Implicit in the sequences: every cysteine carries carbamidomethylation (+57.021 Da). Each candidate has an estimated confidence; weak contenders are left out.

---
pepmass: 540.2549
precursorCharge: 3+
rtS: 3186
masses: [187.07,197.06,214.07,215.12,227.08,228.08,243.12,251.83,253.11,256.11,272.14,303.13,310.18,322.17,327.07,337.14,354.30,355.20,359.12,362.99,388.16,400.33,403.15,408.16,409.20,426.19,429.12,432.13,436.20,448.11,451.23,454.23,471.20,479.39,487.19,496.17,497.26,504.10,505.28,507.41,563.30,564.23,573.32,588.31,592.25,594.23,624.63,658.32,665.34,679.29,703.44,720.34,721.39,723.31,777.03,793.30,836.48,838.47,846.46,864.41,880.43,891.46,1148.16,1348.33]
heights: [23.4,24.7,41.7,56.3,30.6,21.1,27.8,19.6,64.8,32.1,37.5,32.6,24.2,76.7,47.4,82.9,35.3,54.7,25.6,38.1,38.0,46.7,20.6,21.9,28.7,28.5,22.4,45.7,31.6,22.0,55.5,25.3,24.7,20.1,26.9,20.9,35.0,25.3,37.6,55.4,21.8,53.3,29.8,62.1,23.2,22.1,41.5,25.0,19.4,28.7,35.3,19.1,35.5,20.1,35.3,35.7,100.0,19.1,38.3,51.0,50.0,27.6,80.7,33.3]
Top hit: VNGTVAGESESHEFR (prob. 99%)
PTMs: none
Calculated monoisotopic mass: 1617.7383 Da
Mass error: +2.8 ppm
Explained intensity: 28%
Bonds covered: 9 of 14
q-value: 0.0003
Observed mass: 1617.743 Da
Peak assignments:
y2+: 322.17
y3+: 451.23
y4+: 588.31
y6++: 403.15
y7+: 891.46
y11++: 624.63
y13++: 703.44
b2+: 214.07
b5+: 471.20
b9++: 408.16
b14++: 723.31
y5-NH3+: 658.32
b2-NH3+: 197.06
b3-H2O+: 253.11
b5-NH3+: 454.23
a3+: 243.12
b11-H2O++ or y14+++: 507.41

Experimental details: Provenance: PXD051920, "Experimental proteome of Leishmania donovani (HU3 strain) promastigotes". Source species: Leishmania donovani. Recorded for this sample: strain: HU3; material: promastigote cells; time: mid-logarithmic growth phase; medium: RPMI with 10% fetal bovine serum and hemin. Cleavage enzyme: trypsin. The peptides were measured on LTQ Orbitrap Velos. Fragment masses are of low resolution, good to about 0.5 m/z.